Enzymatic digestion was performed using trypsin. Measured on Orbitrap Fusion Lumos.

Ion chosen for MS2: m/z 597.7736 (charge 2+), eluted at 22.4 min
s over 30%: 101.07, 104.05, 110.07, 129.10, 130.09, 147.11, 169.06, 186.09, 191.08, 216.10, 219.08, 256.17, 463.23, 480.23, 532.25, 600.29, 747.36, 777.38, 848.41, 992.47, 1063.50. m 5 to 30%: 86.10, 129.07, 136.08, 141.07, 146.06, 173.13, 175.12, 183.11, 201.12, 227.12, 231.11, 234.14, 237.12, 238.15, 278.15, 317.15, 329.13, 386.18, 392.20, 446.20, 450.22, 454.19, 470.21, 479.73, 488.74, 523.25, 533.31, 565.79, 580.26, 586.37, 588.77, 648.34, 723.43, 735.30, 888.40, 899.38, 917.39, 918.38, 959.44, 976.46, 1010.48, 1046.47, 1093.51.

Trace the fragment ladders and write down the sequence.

Precursor m/z 597.7736, charge 2+, neutral mass 1193.533 Da.

y series, C-terminal residue first, counted from water plus a proton (19.018):
y1 147.11: +128.09 = K
y2 278.15: +131.04 = M
y3 392.20: +114.05 = N
y4 463.23: +71.03 = A
y5 600.29: +137.06 = H
y6 747.36: +147.07 = F
y7 848.41: +101.05 = T
y8 976.46: +128.05 = Q
y9 1063.50: +87.04 = S
How far from the last y ion to MH+? 131.04 = M

The b-ion series, read from the N-terminus, with a start of 1.007 (one proton):
b2 219.08: +218.07 = a gap that could be A + M(+15.99), or M + S
b? 917.39: +698.31 = a gap, left open
Difference between MH+ less water and the last b ion: 259.14 = a gap that could be K + M

With a calculated mass of 1193.532 Da, MSQTFHANMK is the matched peptide.

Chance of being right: 99%
Fragment ions: {"147.11": "y(1)", "278.15": "y(2)", "392.20": "y(3)", "463.23": "y(4)", "600.29": "y(5)", "747.36": "y(6)", "848.41": "y(7)", "976.46": "y(8)", "488.74": "y(8)++", "1063.50": "y(9)", "532.25": "y(9)++", "219.08": "b(2)", "917.39": "b(8)", "129.10": "y(1)-H2O", "130.09": "y(1)-NH3", "446.20": "y(4)-NH3", "959.44": "y(8)-NH3", "479.73": "y(8)-H2O++", "480.23": "y(8)-NH3++", "1046.47": "y(9)-NH3", "523.25": "y(9)-H2O++", "329.13": "b(3)-H2O", "899.38": "b(8)-H2O", "191.08": "a(2)", "588.77": "precursor-H2O++", "186.09": "internal-AN", "216.10": "internal-SQ", "317.15": "internal-SQT", "386.18": "internal-TFH", "454.19": "internal-HANM", "470.21": "internal-FHAN", "101.07": "immonium Q", "104.05": "immonium M", "110.07": "immonium H"}